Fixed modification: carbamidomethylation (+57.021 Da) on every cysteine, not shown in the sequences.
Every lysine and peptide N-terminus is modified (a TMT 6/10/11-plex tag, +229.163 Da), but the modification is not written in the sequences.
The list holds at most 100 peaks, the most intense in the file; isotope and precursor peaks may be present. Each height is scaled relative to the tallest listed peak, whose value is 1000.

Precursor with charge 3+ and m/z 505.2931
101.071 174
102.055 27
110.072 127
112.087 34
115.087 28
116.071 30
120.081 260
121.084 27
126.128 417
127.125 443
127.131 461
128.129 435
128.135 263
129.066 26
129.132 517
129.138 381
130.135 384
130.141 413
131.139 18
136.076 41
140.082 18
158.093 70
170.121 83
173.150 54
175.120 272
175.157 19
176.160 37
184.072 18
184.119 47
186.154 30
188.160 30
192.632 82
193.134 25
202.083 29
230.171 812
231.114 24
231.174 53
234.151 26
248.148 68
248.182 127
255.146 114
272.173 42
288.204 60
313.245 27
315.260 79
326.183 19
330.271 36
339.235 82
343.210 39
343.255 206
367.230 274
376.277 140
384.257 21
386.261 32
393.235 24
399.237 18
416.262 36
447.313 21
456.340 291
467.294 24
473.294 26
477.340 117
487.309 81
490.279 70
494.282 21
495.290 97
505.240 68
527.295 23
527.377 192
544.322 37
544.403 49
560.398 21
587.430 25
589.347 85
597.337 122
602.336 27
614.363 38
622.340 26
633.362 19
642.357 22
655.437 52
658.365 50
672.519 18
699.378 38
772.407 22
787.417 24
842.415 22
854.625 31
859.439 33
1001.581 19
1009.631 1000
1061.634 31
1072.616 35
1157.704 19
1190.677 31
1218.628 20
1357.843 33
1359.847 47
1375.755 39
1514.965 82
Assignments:
| m/z | ion |
|---|---|
| 101.07 | immonium Q |
| 112.09 | immonium R-NH3 |
| 126.13 | tag reporter |
| 127.13 | tag reporter |
| 127.13 | tag reporter |
| 128.13 | tag reporter |
| 128.14 | tag reporter |
| 129.13 | tag reporter |
| 129.14 | tag reporter |
| 130.14 | tag reporter |
| 130.14 | tag reporter |
| 131.14 | tag reporter |
| 158.09 | y1-NH3 |
| 175.12 | y1 |
| 230.17 | whole tag |
| 231.17 | whole tag isotope |
| 288.20 | y2 |
| 315.26 | a1 |
| 343.26 | b1 |
| 399.24 | y3-NH3 |
| 416.26 | y3 |
| 456.34 | b2 |
| 527.30 | y4-NH3 |
| 527.38 | b3 |
| 544.32 | y4 |
| 655.44 | b4 |
| 658.37 | y5 |
| 772.41 | y6 |
| 842.42 | y7-NH3 |
| 859.44 | y7 |
Interpretation: ILAQSNNQQLR
Confidence: secure
Modifications: only the fixed ones
Chemical formula: C61[13C]4H113N20[15N]O20
Matched intensity: 58%
Protein: Nuclear receptor coactivator 6 (NCOA6, Q14686)

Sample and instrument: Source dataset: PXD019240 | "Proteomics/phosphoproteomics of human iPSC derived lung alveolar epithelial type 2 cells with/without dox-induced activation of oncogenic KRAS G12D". The sample material stems from Homo sapiens. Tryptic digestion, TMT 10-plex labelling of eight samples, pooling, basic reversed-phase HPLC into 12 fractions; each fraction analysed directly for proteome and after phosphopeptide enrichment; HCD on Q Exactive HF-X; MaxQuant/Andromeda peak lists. Recorded for this sample: strain: iPSC line with NKX2-1 GFP and SFTPC tdTomato reporters; material: iPSC-derived alveolar epithelial type 2 cells; genotype: doxycycline-inducible KRAS G12D in AAVS1; extract: whole proteome; tmt mix: doxycycline vs vehicle. The digestion used trypsin. Data were collected on Q Exactive HF-X. Fragment peaks have been charge-reduced to 1+ wherever their charge could be determined.